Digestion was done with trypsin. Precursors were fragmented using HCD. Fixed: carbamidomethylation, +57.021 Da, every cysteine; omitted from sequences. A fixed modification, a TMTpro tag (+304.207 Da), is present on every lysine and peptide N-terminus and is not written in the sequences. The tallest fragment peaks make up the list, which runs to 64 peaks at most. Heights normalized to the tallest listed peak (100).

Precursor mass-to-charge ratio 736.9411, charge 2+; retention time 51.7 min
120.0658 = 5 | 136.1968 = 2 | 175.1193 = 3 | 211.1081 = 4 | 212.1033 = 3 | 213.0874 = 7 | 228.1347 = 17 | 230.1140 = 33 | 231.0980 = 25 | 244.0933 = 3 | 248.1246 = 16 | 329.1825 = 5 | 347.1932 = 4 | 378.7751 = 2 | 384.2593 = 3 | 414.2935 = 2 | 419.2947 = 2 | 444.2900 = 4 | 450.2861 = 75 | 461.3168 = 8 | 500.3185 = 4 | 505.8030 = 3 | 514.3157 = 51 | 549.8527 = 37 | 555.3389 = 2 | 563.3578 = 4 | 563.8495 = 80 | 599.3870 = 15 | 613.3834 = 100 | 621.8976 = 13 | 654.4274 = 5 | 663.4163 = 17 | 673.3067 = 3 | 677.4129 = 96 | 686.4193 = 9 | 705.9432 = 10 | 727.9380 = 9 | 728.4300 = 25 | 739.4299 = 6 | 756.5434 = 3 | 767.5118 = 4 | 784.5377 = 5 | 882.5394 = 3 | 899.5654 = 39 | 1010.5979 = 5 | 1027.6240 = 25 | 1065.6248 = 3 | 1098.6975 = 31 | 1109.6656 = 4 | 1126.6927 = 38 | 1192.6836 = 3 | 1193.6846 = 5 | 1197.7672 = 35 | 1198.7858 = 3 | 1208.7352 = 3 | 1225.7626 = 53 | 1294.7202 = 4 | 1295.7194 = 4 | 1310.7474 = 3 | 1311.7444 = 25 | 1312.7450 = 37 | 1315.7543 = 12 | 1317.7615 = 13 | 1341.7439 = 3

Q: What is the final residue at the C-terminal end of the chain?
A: Threonine, i.e. T.

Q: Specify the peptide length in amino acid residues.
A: Peptide length = 10 residues.

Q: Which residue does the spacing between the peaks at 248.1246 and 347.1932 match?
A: Gap: 99.0686 | Match: valine (V) | Residue mass: 99.0684

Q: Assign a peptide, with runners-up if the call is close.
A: RPLIDQVVQT
Match confidence: 0.99

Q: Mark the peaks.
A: 120.0658 y1, 248.1246 y2, 347.1932 y3, 461.3168 b1, 784.5377 b4, 899.5654 b5, 450.2861 b5^2+, 1027.6240 b6, 514.3157 b6^2+, 1126.6927 b7, 563.8495 b7^2+, 1225.7626 b8, 613.3834 b8^2+, 677.4129 b9^2+, 230.1140 y2-H2O, 231.0980 y2-NH3, 329.1825 y3-H2O, 654.4274 b3-NH3, 767.5118 b4-NH3, 882.5394 b5-NH3, 1010.5979 b6-NH3, 505.8030 b6-NH3^2+, 1109.6656 b7-NH3, 555.3389 b7-NH3^2+, 1208.7352 b8-NH3, 756.5434 a4, 1098.6975 a7, 1197.7672 a8, 727.9380 parent-H2O^2+, 728.4300 parent-NH3^2+, 228.1347 internal-QV, 244.0933 internal-DQ

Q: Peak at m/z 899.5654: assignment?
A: m/z 899.5654, ion b5, the first 5 residues (RPLID), charge 1+.

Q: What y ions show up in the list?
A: y1, y2 and y3.

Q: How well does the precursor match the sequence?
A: The error is -0.5 ppm, given a calculated m/z of 736.9414.